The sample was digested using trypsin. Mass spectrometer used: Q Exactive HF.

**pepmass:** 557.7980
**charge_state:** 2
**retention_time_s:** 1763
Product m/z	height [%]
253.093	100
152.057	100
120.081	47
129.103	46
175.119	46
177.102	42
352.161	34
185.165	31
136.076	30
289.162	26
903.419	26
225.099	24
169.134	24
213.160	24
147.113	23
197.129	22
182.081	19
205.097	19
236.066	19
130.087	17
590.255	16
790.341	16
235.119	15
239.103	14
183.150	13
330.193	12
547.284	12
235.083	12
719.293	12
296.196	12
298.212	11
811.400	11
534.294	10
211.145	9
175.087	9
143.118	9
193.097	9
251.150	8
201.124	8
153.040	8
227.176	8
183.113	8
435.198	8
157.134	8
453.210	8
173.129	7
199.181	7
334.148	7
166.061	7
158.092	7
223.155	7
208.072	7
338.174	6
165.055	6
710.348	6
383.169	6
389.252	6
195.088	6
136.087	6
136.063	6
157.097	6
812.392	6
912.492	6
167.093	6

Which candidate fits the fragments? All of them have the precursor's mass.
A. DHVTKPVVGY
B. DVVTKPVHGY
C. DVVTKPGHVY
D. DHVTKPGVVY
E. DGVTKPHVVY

Answer: A

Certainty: very high, 99%
Peak annotations: immonium Y at 136.076, y1 at 182.081, a2 at 225.099, b2-H2O at 235.083, y2 at 239.103, b2 at 253.093, int. PVV at 296.196, b3-H2O at 334.148, y3 at 338.174, b3 at 352.161, b4-H2O at 435.198, b4 at 453.210, y5 at 534.294